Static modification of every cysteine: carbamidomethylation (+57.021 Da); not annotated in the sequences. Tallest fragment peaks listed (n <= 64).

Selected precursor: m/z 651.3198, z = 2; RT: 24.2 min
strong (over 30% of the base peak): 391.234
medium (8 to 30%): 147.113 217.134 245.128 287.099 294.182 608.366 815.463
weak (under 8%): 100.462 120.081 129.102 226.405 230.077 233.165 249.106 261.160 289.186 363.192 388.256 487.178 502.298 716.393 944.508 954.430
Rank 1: (carb)-GEGAEVDVNLQK, fairly confident, 85%; else something unlisted, doubtful, 15%
Molecular formula: C53H88N16O22; Calculated monoisotopic mass: 1300.6259 Da; Precursor error: -0.7 ppm; Explained intensity: 27%; Bonds covered: 8 of 11; Protein match: AHNAK nucleoprotein (Ahnak, E9Q616); Protein's organism: Mus musculus; Observed mass: 1300.625 Da
Annotated peaks:
129.102 y1-18
147.113 y1
230.077 b2
287.099 b3
388.256 y3
487.178 b5
502.298 y4
716.393 y6
815.463 y7
944.508 y8

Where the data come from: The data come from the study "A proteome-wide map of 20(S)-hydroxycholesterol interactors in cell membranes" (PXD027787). The sample originates from Mus musculus. Conditions of this sample: strain: NIH3T3; material: cell lysate; extract: biotinylated 20(S)-hydroxycholesterol probe pulldown. Proteins were proteolysed with trypsin. The technique used to fragment the peptides was HCD.